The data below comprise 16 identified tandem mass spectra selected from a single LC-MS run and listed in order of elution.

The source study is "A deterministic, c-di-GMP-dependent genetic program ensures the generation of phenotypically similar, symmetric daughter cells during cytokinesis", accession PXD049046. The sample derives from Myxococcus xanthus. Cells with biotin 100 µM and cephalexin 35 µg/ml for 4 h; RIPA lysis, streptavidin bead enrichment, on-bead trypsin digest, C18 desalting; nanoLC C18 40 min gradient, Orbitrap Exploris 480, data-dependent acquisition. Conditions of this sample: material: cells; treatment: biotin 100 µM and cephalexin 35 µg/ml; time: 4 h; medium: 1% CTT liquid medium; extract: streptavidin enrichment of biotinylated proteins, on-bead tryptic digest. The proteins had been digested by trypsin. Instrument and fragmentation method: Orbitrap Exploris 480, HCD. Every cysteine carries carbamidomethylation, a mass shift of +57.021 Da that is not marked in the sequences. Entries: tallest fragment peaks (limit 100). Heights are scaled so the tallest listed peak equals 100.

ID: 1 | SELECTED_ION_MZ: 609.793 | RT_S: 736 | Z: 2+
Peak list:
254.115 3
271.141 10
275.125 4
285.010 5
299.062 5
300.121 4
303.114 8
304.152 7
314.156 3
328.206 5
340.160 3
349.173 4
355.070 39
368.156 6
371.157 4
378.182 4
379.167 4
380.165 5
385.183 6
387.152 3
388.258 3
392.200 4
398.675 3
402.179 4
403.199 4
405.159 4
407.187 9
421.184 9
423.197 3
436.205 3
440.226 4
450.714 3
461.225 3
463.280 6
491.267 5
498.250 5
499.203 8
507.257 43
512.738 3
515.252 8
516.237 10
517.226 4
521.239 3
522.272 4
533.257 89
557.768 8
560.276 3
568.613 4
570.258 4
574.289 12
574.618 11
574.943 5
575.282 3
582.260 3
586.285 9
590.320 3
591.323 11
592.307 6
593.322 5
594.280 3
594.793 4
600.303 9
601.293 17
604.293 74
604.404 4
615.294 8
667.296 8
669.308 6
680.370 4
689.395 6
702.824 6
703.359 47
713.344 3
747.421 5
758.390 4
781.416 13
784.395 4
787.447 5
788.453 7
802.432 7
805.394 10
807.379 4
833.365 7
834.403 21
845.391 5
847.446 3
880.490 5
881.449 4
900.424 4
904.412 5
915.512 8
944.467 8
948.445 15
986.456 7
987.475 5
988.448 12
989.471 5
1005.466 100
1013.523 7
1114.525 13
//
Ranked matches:
  NVGNMVAPSDSK, probability 99%
Explained intensity: 48% | Bonds covered: 8 of 11 | Organism: Myxococcus xanthus
Peak labels: 349.173 y3, 436.205 y4, 533.257 y5, 604.293 y6, 703.359 y7, 834.403 y8, 948.445 y9, 1005.466 y10, 271.141 b3, 385.183 b4, 615.294 b6, 515.252 y5-H2O, 516.237 y5-NH3, 586.285 y6-H2O, 988.448 y10-NH3, 254.115 b3-NH3, 368.156 b4-NH3, 499.203 b5-NH3, 669.308 b7-NH3, 300.121 internal PSD, 303.114 internal GNM, 371.157 internal APSD, 387.152 internal PSDS, 402.179 internal VGNM

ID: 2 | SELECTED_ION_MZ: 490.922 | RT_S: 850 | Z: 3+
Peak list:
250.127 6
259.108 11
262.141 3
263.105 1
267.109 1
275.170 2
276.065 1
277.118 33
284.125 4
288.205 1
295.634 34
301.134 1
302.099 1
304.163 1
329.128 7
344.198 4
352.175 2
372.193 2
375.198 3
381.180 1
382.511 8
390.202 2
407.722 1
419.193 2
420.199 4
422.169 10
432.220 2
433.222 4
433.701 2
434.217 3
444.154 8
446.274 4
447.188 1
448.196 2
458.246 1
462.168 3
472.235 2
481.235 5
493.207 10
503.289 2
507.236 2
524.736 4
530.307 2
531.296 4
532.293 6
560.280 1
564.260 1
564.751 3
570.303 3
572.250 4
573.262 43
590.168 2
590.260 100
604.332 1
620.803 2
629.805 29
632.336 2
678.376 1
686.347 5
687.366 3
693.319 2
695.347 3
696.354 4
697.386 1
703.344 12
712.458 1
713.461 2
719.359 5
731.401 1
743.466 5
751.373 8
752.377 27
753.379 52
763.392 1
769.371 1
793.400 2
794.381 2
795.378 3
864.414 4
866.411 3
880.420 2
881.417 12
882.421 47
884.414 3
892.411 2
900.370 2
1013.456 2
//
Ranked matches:
  VILPGTERDDEAR, probability 90%
Explained intensity: 16% | Bonds covered: 6 of 12
Peak labels: 375.198 y3, 381.180 y6²⁺, 524.736 y9²⁺, 573.262 y10²⁺, 382.511 y10³⁺, 629.805 y11²⁺, 686.347 y12²⁺, 564.260 y10-H2O²⁺, 564.751 y10-NH3²⁺, 620.803 y11-H2O²⁺
Probably mixed in: EFIPACDK [z=2] - 262.141 y2, 277.118 b2, 390.202 b3, 422.169 y3, 493.207 y4, 590.260 y5, 703.344 y6

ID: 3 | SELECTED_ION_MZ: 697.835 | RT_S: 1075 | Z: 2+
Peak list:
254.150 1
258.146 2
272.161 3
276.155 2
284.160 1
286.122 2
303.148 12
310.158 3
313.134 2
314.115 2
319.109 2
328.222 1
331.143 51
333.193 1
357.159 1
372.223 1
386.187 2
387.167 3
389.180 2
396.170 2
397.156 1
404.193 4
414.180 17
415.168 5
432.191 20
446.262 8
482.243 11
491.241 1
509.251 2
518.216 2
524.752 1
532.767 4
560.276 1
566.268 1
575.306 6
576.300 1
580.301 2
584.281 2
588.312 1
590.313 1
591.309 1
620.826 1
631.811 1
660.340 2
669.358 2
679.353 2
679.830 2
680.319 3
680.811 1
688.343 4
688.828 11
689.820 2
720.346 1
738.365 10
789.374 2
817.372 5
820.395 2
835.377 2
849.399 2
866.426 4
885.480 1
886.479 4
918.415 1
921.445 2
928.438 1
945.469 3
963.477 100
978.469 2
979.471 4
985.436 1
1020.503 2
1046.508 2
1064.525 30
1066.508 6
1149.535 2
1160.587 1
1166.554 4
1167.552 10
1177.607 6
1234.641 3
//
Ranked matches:
  CGLTPQYEGLEK, probability 99%
Explained intensity: 73% | Bonds covered: 9 of 11
Peak labels: 276.155 y2, 446.262 y4, 575.306 y5, 738.365 y6, 866.426 y7, 963.477 y8, 482.243 y8²⁺, 1064.525 y9, 532.767 y9²⁺, 1177.607 y10, 1234.641 y11, 331.143 b3, 432.191 b4, 258.146 y2-H2O, 849.399 y7-NH3, 945.469 y8-H2O, 1046.508 y9-H2O, 1160.587 y10-NH3, 580.301 y10-H2O²⁺, 313.134 b3-H2O, 414.180 b4-H2O, 303.148 a3, 404.193 a4, 688.828 prec-H2O²⁺, 254.150 internal GLT-H2O, 272.161 internal GLT, 389.180 internal PQY

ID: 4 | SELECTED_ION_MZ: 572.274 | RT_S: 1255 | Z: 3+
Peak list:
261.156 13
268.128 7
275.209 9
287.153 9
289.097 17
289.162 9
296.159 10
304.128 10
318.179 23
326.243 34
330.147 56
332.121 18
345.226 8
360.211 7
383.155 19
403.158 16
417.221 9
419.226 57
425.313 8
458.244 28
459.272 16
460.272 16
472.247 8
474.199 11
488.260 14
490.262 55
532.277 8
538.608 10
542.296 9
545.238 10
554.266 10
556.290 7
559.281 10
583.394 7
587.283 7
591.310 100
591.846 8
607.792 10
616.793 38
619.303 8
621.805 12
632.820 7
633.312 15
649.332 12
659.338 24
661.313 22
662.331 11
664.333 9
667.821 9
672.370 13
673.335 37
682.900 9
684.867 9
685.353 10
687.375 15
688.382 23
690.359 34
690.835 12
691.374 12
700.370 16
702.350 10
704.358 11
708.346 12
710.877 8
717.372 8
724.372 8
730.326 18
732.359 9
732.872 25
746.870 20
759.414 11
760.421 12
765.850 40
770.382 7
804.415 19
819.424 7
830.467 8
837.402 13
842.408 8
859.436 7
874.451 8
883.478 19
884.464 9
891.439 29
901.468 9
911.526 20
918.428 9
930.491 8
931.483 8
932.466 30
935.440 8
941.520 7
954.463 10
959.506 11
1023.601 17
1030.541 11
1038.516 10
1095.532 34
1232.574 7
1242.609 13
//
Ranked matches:
  ALAGCFGFSGDEVEKK, probability 90%
Explained intensity: 12% | Bonds covered: 8 of 15
Peak labels: 275.209 y2, 804.415 y7, 891.439 y8, 1038.516 y9, 1095.532 y10, 1242.609 y11, 621.805 y11²⁺, 730.326 y13²⁺, 765.850 y14²⁺

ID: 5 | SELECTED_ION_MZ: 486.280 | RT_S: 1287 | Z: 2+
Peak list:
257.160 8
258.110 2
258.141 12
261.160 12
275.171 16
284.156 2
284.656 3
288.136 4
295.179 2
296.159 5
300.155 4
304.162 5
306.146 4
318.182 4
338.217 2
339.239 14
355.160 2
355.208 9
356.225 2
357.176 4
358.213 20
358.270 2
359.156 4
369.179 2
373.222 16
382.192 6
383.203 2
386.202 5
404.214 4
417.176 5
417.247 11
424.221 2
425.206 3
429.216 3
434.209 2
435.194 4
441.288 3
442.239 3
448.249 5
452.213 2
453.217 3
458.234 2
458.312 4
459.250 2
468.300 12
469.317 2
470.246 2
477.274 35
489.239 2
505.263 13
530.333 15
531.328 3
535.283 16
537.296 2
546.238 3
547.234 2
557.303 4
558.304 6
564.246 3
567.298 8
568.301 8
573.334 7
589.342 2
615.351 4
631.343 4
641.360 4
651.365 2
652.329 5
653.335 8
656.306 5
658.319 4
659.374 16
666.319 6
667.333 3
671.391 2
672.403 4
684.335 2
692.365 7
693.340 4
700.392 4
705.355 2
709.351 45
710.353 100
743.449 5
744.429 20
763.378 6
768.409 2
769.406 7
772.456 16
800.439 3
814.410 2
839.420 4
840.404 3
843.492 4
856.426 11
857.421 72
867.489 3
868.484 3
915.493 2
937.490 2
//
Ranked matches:
  QALELLER, probability 99%
Explained intensity: 15% | Bonds covered: 6 of 7
Peak labels: 304.162 y2, 417.247 y3, 530.333 y4, 659.374 y5, 772.456 y6, 843.492 y7, 641.360 y5-H2O, 295.179 b3-H2O, 296.159 b3-NH3, 424.221 b4-H2O, 425.206 b4-NH3, 477.274 prec-H2O²⁺
Probably mixed in: IFGFTEQK [z=2] - 261.160 b2, 275.171 y2, 318.182 b3, 404.214 y3, 505.263 y4, 652.329 y5, 709.351 y6, 856.426 y7

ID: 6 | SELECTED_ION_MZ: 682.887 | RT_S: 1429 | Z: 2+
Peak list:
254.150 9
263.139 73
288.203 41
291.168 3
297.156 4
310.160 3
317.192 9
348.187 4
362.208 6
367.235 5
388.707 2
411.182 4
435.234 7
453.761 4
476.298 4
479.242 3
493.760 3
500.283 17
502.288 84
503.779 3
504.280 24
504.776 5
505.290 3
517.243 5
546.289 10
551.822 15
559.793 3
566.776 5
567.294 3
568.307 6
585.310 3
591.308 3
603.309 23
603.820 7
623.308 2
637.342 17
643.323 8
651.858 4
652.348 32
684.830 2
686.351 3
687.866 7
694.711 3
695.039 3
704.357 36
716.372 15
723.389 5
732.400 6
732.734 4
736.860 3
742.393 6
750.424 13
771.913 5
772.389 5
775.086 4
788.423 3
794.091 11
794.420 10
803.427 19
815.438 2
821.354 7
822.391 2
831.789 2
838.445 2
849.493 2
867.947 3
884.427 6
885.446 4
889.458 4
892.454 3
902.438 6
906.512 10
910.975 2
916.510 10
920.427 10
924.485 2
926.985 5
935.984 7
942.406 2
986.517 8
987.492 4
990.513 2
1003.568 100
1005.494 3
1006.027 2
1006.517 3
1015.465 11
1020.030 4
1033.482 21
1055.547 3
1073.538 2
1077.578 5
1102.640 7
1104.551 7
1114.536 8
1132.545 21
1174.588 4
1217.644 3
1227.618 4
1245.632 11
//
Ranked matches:
  VYVPGVLHPDLR, probability 99%
Explained intensity: 43% | Bonds covered: 8 of 11 | Organism: Myxococcus xanthus
Peak labels: 288.203 y2, 500.283 y4, 637.342 y5, 750.424 y6, 849.493 y7, 906.512 y8, 453.761 y8²⁺, 1003.568 y9, 502.288 y9²⁺, 1102.640 y10, 551.822 y10²⁺, 263.139 b2, 362.208 b3, 1077.578 b10, 254.150 internal VPG, 367.235 internal PGVL

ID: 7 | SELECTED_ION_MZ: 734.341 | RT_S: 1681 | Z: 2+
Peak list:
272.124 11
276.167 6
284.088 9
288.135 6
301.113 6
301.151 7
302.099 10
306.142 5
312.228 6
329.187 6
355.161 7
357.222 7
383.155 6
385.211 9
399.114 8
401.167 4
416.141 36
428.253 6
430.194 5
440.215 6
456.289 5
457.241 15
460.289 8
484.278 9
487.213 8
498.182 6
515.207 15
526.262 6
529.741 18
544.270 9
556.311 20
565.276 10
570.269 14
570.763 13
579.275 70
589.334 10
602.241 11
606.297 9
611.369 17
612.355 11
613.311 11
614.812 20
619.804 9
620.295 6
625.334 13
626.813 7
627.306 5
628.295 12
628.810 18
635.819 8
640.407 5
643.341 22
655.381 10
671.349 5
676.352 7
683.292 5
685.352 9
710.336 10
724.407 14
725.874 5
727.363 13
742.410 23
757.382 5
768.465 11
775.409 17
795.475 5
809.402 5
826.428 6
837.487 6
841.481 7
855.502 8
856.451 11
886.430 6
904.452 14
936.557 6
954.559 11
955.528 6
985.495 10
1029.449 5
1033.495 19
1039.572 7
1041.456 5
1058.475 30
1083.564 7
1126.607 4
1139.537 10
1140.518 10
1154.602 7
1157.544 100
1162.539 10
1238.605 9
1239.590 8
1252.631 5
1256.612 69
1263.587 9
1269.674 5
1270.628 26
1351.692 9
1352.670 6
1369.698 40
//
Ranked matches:
  GFTEEEWEALTR, probability 90%
Explained intensity: 9% | Bonds covered: 8 of 11 | Organism: Myxococcus xanthus
Peak labels: 276.167 y2, 460.289 y4, 589.334 y5, 775.409 y6, 904.452 y7, 1033.495 y8, 1162.539 y9, 1263.587 y10, 306.142 b3, 288.135 b3-H2O

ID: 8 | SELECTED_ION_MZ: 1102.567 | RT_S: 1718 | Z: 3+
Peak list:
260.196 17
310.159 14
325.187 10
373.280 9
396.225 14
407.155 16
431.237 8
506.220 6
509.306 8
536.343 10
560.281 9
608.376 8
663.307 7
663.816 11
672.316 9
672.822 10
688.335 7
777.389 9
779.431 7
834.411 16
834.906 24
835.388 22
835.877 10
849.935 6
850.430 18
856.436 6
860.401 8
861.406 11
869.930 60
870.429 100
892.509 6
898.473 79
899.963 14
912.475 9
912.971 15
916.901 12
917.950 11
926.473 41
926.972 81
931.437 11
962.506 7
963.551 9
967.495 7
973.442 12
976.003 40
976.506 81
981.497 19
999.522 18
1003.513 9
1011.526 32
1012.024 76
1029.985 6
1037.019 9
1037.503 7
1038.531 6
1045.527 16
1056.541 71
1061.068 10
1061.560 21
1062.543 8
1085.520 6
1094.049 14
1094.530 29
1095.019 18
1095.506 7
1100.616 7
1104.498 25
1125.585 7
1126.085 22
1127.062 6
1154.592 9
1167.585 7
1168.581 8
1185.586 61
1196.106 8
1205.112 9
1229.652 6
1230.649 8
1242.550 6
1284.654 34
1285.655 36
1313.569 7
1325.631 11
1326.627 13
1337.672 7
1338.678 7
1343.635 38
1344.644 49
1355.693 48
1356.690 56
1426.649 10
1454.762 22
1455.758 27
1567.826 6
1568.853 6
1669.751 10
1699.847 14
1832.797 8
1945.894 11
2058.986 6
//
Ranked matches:
  TLANQEHHPESVPINALVAVEGTPLQEQQR, probability 99%
Explained intensity: 69% | Bonds covered: 15 of 29 | Organism: Myxococcus xanthus
Peak labels: 431.237 y3, 560.281 y4, 688.335 y5, 898.473 y7, 999.522 y8, 1056.541 y9, 1185.586 y10, 1284.654 y11, 1355.693 y12, 1454.762 y13, 931.437 b8, 1343.635 b12, 672.316 b12²⁺, 777.389 b14²⁺, 834.411 b15²⁺, 869.930 b16²⁺, 926.473 b17²⁺, 976.003 b18²⁺, 1011.526 b19²⁺, 1061.068 b20²⁺, 1125.585 b21²⁺, 1038.531 y9-H2O, 1167.585 y10-H2O, 1337.672 y12-H2O, 1325.631 b12-H2O, 917.950 b17-NH3²⁺, 967.495 b18-NH3²⁺, 1196.106 b23-NH3²⁺, 325.187 internal PIN, 396.225 internal PINA, 509.306 internal PINAL, 608.376 internal PINALV, 672.822 b12²⁺+i, 834.906 b15²⁺+i, 870.429 b16²⁺+i, 926.972 b17²⁺+i, 976.506 b18²⁺+i, 1012.024 b19²⁺+i, 1061.560 b20²⁺+i, 1168.581 y10-H2O+i, 1285.655 y11+i, 1326.627 b12-H2O+i, 1338.678 y12-H2O+i, 1344.644 b12+i, 1356.690 y12+i, 1455.758 y13+i

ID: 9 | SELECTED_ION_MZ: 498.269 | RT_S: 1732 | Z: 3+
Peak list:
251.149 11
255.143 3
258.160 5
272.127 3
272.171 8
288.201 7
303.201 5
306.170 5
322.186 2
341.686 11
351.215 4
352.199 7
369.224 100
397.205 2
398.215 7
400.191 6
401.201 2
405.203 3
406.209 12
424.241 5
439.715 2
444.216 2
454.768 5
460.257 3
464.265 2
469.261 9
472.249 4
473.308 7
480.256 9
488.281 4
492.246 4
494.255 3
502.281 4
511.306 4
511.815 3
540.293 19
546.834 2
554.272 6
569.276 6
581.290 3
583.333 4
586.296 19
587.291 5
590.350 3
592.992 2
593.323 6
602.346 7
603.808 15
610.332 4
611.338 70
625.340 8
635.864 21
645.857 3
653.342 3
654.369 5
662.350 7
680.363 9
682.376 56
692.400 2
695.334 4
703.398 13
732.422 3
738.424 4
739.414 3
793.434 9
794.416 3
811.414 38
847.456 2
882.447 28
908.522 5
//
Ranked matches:
  HLFAAAAEALEPPR, probability 99%
Explained intensity: 64% | Bonds covered: 10 of 13 | Organism: Myxococcus xanthus
Peak labels: 272.171 y2, 369.224 y3, 251.149 b2, 398.215 b3, 469.261 b4, 540.293 b5, 611.338 b6, 306.170 b6²⁺, 682.376 b7, 341.686 b7²⁺, 811.414 b8, 406.209 b8²⁺, 882.447 b9, 255.143 y2-NH3, 351.215 y3-H2O, 352.199 y3-NH3, 480.256 y4-H2O, 793.434 y7-H2O, 794.416 y7-NH3, 593.323 b6-H2O, 397.205 b8-H2O²⁺, 583.333 a6, 654.369 a7

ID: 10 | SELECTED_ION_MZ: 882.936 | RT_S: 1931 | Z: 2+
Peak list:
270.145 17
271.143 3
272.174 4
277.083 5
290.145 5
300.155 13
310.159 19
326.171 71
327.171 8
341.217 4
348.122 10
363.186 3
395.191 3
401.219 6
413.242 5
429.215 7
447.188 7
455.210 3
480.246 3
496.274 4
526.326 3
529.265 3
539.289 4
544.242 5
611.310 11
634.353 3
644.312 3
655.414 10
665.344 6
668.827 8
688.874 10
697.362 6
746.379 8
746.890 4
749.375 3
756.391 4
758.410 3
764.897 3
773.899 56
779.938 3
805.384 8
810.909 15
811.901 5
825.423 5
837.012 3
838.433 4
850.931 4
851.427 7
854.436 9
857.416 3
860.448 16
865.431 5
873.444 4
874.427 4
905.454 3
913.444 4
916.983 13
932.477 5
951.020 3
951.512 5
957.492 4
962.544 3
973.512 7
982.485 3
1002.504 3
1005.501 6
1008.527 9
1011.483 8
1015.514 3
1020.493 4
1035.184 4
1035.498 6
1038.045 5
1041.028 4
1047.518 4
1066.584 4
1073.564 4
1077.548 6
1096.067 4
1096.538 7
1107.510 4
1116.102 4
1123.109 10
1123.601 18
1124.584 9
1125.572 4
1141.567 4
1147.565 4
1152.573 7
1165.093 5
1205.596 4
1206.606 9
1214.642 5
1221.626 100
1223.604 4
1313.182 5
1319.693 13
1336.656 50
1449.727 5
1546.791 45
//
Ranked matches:
  AM[+15.9949]PIDPLEGQFFIDR, probability 99%
Explained intensity: 50% | Bonds covered: 9 of 14 | Organism: Myxococcus xanthus
Peak labels: 290.145 y2, 697.362 y5, 825.423 y6, 1011.483 y8, 1124.584 y9, 1221.626 y10, 611.310 y10²⁺, 1336.656 y11, 668.827 y11²⁺, 1449.727 y12, 1546.791 y13, 773.899 y13²⁺, 429.215 b4, 544.242 b5, 865.431 y7-NH3, 764.897 y13-H2O²⁺, 480.246 b5-CH4SO, 401.219 a4, 850.931 prec-CH4SO²⁺, 874.427 prec-NH3²⁺, 300.155 internal LEG, 326.171 internal PID, 455.210 internal DPLE, 665.344 internal PIDPLE, 851.427 prec-CH4SO²⁺+i

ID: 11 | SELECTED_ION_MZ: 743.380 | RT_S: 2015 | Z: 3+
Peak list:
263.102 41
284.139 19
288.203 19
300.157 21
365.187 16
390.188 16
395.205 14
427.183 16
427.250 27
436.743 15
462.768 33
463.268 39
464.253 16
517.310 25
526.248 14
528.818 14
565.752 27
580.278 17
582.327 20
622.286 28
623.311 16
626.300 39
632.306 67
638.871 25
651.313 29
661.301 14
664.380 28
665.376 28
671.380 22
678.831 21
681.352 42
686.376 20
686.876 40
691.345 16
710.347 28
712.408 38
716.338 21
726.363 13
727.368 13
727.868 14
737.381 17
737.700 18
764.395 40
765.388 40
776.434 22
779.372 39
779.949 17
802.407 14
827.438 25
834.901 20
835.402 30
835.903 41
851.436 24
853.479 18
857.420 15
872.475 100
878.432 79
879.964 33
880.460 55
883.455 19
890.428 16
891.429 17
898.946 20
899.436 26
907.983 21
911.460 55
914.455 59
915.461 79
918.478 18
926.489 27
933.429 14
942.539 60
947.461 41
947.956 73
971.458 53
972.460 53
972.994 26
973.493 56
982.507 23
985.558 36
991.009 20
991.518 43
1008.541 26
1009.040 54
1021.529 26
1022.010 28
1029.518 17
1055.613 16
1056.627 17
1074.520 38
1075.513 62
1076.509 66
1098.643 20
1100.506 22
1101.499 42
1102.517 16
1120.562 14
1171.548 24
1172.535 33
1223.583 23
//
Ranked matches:
  WPWSNNAHHIIPVDDVLSK, probability 90%
Explained intensity: 21% | Bonds covered: 8 of 18 | Organism: Myxococcus xanthus
Peak labels: 872.475 y8, 436.743 y8²⁺, 985.558 y9, 1098.643 y10, 686.876 y12²⁺, 879.964 y16²⁺, 972.994 y17²⁺, 1021.529 y18²⁺, 681.352 y18³⁺, 284.139 b2, 565.752 b9²⁺, 622.286 b10²⁺, 678.831 b11²⁺, 727.368 b12²⁺, 827.438 y15-H2O²⁺, 737.381 prec-H2O³⁺, 737.700 prec-NH3³⁺, 727.868 b12²⁺+i, 880.460 y16²⁺+i, 973.493 y17²⁺+i
Probably mixed in: RVQTSVLSALAEGGFSVEGYR [z=3] - 395.205 y3, 671.380 b6, 710.347 y6, 857.420 y7, 942.539 b9, 971.458 y9, 1100.506 y10, 1171.548 y11

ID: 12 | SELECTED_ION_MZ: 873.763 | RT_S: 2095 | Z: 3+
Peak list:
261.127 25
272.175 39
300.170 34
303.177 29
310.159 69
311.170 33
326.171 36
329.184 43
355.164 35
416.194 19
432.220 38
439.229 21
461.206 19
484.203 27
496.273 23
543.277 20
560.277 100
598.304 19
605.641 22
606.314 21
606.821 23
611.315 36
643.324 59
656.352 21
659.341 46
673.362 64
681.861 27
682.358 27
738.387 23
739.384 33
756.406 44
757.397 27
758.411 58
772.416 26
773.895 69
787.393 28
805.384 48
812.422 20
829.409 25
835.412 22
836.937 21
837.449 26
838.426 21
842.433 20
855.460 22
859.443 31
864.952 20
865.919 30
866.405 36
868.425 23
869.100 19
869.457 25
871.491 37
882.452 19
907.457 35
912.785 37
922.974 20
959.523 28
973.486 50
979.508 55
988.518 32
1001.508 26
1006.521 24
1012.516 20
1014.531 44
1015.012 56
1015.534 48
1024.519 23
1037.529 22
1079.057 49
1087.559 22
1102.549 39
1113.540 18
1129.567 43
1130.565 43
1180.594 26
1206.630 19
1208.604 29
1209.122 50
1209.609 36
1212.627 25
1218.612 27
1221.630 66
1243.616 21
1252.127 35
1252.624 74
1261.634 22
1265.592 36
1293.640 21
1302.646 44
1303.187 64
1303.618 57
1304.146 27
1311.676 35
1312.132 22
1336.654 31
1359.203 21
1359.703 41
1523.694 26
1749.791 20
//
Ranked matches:
  M[+15.9949]LAEVVVLPQEEYENWIQEQR, probability 99%
Explained intensity: 16% | Bonds covered: 12 of 20
Peak labels: 303.177 y2, 432.220 y3, 673.362 y5, 859.443 y6, 973.486 y7, 1265.592 y9, 261.127 b2, 461.206 b4, 560.277 b5, 659.341 b6, 758.411 b7, 871.491 b8

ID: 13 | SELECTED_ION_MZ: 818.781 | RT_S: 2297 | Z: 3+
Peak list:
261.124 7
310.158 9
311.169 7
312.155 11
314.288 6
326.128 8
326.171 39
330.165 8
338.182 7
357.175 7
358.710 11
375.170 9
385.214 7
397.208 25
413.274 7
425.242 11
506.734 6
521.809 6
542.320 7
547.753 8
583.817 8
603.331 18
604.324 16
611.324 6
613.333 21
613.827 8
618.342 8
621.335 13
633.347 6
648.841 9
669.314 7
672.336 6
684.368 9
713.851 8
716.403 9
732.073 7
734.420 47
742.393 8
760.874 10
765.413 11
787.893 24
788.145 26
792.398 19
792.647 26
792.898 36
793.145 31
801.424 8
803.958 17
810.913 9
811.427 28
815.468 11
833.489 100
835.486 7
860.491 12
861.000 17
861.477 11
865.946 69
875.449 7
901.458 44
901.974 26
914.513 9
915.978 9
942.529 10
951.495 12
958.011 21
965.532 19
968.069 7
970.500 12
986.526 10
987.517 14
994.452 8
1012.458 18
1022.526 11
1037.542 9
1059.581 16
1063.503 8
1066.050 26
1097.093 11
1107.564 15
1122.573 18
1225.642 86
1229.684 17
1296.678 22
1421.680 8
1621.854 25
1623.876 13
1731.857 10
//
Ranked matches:
  HVTPVSLVPEVAPYTVFVDGISK, probability 90%
Explained intensity: 40% | Bonds covered: 10 of 22
Peak labels: 618.342 y6, 765.413 y7, 965.532 y9, 1225.642 y11, 613.333 y11²⁺, 1296.678 y12, 648.841 y12²⁺, 1621.854 y15, 811.427 y15²⁺, 338.182 b3, 621.335 b6, 311.169 b6²⁺, 734.420 b7, 833.489 b8, 1059.581 b10, 1229.684 b12, 604.324 y11-H2O²⁺, 603.331 b6-H2O, 716.403 b7-H2O, 358.710 b7-H2O²⁺, 815.468 b8-H2O, 326.171 internal VPE, 397.208 internal PEVA
Probably mixed in: VILSELAPLVDAQHGVFYISER [z=3] - 413.274 b4, 542.320 b5, 970.500 y8, 1421.680 y12

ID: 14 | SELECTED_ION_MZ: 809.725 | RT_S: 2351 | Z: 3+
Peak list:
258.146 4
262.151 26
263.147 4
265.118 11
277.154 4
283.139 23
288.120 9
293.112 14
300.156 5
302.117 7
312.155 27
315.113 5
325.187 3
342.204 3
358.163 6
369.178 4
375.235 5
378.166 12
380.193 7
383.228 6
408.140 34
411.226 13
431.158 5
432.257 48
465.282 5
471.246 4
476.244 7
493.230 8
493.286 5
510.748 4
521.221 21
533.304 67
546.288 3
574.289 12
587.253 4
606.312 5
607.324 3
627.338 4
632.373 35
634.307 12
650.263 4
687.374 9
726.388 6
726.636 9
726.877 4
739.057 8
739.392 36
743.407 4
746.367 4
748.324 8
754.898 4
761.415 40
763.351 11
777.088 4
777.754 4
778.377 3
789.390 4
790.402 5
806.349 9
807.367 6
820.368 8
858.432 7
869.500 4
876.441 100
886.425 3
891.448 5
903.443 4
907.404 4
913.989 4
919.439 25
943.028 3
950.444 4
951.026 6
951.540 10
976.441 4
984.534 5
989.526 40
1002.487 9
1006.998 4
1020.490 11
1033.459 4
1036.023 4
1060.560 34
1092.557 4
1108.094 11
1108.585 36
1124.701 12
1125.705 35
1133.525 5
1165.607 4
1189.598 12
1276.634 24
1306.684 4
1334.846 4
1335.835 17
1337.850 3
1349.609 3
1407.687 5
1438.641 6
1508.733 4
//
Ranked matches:
  YEDIIEGVTMSEALDEVTGLSR, probability 99%
Explained intensity: 57% | Bonds covered: 19 of 21 | Organism: Myxococcus xanthus
Peak labels: 262.151 y2, 375.235 y3, 432.257 y4, 533.304 y5, 632.373 y6, 761.415 y7, 876.441 y8, 989.526 y9, 1060.560 y10, 1189.598 y11, 1276.634 y12, 1407.687 y13, 1508.733 y14, 293.112 b2, 408.140 b3, 521.221 b4, 634.307 b5, 763.351 b6, 820.368 b7, 919.439 b8, 1020.490 b9, 1438.641 b13, 743.407 y7-H2O, 858.432 y8-H2O, 1133.525 b10-H2O, 265.118 a2, 493.230 a4, 606.312 a5, 891.448 a8, 258.146 internal GVT, 288.120 internal SEA, 300.156 internal IEG, 342.204 internal DII, 358.163 internal EDI, 471.246 internal EDII

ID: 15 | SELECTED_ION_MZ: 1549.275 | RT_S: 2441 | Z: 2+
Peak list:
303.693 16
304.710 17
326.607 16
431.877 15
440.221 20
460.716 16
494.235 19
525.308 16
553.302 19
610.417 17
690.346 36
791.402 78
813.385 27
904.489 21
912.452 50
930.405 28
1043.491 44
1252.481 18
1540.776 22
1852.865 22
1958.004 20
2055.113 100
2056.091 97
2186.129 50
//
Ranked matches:
  LPENVEMVMPGDNIAIEVELITPVAM[+15.9949]EK, probability 90%
Explained intensity: 67% | Bonds covered: 10 of 27
Peak labels: 494.235 y4, 690.346 y6, 791.402 y7, 904.489 y8, 1958.004 y18, 2055.113 y19, 2186.129 y20, 553.302 b5, 813.385 b7, 912.452 b8, 1043.491 b9, 1852.865 b17, 525.308 a5, 1540.776 prec-NH3²⁺

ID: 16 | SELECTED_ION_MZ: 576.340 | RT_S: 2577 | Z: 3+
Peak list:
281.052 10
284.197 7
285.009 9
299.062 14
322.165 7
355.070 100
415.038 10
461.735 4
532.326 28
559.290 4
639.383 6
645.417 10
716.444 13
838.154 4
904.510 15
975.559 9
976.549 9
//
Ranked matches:
  VLALGANLAGMALPLFR, probability 90%
Explained intensity: 34% | Bonds covered: 7 of 16 | Organism: Myxococcus xanthus
Peak labels: 532.326 y4, 645.417 y5, 716.444 y6, 904.510 y8, 975.559 y9, 284.197 b3, 639.383 b7